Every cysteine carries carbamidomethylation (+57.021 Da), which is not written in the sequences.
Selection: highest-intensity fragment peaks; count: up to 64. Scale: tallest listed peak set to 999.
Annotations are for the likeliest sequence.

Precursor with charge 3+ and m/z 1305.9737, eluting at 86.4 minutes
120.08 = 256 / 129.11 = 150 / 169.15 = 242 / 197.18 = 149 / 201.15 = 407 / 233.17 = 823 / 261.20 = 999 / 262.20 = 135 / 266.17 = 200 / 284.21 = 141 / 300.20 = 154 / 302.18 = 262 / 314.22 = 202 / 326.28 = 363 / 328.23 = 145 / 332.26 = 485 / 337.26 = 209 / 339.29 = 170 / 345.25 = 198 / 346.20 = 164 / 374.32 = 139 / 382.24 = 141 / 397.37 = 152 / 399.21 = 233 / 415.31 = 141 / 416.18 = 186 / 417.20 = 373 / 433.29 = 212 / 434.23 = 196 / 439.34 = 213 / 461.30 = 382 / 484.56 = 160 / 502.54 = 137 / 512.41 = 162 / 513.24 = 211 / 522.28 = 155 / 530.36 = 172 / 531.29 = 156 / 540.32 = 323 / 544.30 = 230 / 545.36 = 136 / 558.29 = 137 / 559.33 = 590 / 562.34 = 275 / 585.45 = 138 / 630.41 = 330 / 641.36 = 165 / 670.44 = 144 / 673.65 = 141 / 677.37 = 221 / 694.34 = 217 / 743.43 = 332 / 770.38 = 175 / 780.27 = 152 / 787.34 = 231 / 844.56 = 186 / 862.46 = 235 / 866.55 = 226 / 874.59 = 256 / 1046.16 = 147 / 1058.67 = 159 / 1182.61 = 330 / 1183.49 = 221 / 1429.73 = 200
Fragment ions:
b2: 261.20
a2: 233.17
y5: 559.33
b3: 332.26
b4: 461.30
y7: 743.43
y11: 1182.61
y6: 630.41
b5: 562.34
y8: 874.59
b8: 862.46
b7-H2O: 787.34
b5-H2O: 544.30
y16^2: 866.55
y11 iso1: 1183.49
b6: 677.37
a4: 433.29
b3-H2O: 314.22
y26^2: 1429.73
b10: 1058.67
y1-H2O: 129.11
y19^2: 1046.16
y3: 374.32
Best candidate: FLAETDQGPVPVEITEVEDDHVVVDGNHMLAGQNLK 90%
Chemical formula: C170H267N45O59S | Explained intensity: 48% | Bonds covered: 15 of 35 | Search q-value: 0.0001

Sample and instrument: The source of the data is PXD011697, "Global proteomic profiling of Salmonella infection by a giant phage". Derived from Salmonella phage SPN3US. Recorded for this sample: material: cells; medium: M9CA medium with glucose. Protein digestion was performed with trypsin. The instrument in this experiment was Orbitrap Fusion Lumos. Expect fragment mass errors of up to 0.5 m/z.